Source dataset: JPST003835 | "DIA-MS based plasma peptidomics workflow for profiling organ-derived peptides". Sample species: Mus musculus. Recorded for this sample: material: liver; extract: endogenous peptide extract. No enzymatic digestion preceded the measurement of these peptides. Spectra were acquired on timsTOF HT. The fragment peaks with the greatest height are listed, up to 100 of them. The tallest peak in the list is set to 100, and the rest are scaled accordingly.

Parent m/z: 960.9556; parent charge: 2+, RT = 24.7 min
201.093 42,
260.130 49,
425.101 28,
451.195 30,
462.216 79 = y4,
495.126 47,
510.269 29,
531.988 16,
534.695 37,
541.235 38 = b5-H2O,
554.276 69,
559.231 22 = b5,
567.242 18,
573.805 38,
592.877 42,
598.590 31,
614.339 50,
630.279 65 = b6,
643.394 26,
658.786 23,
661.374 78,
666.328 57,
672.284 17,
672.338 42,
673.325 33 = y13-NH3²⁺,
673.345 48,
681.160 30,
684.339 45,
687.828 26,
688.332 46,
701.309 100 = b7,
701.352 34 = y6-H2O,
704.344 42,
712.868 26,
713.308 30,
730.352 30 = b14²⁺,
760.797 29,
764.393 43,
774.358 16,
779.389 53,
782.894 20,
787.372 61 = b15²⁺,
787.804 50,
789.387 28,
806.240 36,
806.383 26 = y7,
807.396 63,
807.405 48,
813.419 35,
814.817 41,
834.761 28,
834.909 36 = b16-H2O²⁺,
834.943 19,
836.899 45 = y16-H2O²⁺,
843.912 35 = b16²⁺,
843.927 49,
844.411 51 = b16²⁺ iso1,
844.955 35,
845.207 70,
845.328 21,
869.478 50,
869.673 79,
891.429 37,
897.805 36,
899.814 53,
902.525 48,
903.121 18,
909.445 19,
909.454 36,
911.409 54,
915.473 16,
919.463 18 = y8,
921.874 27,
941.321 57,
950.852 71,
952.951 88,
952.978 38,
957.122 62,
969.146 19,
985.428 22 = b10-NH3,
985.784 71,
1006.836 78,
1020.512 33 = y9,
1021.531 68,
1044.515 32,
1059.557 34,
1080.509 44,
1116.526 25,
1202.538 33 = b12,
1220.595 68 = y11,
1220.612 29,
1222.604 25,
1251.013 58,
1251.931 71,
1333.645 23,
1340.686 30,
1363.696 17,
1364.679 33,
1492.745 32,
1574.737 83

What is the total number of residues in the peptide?
Residues: 18.

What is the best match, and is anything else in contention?
1) ETQAEAAAETLSKENLES (confident)

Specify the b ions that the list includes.
b5, b6, b7, b12, b14, b15 and b16.

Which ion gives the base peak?
For m/z 701.309, the assignment is b7: the first 7 residues (ETQAEAA), charge 1+.